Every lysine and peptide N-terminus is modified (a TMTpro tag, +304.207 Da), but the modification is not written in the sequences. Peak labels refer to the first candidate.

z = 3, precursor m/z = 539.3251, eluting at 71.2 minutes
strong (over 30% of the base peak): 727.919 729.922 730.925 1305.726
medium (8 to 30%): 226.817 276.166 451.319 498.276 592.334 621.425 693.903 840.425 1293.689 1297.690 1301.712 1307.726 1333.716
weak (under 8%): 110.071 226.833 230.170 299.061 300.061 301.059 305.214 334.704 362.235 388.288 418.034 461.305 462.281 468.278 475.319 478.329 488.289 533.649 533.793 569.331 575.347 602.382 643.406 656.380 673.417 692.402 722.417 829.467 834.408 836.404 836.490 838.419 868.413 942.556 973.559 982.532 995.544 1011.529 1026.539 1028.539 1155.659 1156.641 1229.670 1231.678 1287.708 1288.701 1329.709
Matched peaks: y1 +K = 451.319, y3 +AV = 621.425, y5 +AD[+21.9819] = 829.467, y6 +L = 942.556, y8 +NV = 1155.659, b1 +G = 362.235, b2 +V = 461.305, b3 +N = 575.347, b7 = 995.544, y8-H2O++ = 569.331, parent-NH3+++ = 533.649, tag ion = 305.214
Matches: {"GVNVLADAVK + a sodium ion in place of a proton (+21.982 Da) (site open)": "40%"}
Measured neutral mass: 1614.953 Da

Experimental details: Digested with trypsin. Run on Orbitrap Fusion Lumos.